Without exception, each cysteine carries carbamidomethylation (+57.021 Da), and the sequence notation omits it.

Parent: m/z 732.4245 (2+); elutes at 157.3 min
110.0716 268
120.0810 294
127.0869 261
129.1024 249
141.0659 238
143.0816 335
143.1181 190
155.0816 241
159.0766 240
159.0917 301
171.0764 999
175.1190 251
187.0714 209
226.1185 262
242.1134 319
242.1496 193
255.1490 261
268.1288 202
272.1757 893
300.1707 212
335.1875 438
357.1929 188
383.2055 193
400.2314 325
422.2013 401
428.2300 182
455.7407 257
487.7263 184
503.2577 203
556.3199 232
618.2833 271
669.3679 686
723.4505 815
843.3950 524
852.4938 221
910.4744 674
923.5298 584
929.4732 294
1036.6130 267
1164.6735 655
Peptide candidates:
1. WIGAIAEPLLPGAR - almost certain, 99%
Backbone bonds with an ion: 8 of 13; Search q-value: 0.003; Protein: Eosinophil peroxidase (EPX, P11678); Protein positions: 615-628; Precursor neutral mass: 1462.834 Da
Ion assignments: {"159.0917": "Imm-W", "175.1190": "y1", "226.1185": "internal-PGA", "242.1496": "internal-IGA", "272.1757": "a2", "300.1707": "b2", "357.1929": "b3", "383.2055": "y4-NH3", "400.2314": "y4", "428.2300": "b4", "723.4505": "y7", "852.4938": "y8", "923.5298": "y9", "1036.6130": "y10", "1164.6735": "y12"}

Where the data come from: Material from Homo sapiens was analysed. The sample: material: normal distant gastric mucosa ECM (decellularized); clinical group: gastric adenocarcinoma patient. Digested with trypsin. The spectra come from Q Exactive, and fragmentation was by HCD.